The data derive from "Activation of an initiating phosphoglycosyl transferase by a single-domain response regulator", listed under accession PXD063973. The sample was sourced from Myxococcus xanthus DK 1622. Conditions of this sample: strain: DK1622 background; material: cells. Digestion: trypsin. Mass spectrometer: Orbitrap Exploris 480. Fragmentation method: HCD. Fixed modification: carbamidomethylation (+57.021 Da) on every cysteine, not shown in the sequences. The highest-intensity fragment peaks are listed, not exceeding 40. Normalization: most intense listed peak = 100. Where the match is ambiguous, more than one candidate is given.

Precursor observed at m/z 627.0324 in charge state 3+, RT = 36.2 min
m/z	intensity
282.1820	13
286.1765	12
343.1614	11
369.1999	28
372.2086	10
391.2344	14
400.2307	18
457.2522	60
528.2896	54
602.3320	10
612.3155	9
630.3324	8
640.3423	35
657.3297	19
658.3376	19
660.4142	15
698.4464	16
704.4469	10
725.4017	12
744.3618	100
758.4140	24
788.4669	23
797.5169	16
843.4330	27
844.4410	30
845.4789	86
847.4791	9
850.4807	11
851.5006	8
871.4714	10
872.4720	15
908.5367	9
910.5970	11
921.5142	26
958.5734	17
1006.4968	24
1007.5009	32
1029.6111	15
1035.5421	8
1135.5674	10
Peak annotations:
391.2344 y3
660.4142 y6
788.4669 y8
958.5734 y10
1029.6111 y11
640.3423 b6
850.4807 b8
921.5142 b9
282.1820 internal PLA
ID: AQAQQIPLAIGGAGVLFPK, probability 90%
Mods: none
Theoretical neutral mass: 1878.0727 Da
Precursor error: +1.4 ppm
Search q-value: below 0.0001
Species: Myxococcus xanthus
Neutral mass: 1878.075 Da
Probably co-isolated: TLAASWLQYVSEAGPGAR/3 at m/z 626.32, with b3 286.1765, y4 400.2307, y5 457.2522, y6 528.2896, y7 657.3297, y8 744.3618, y9 843.4330, b8 871.4714, y10 1006.4968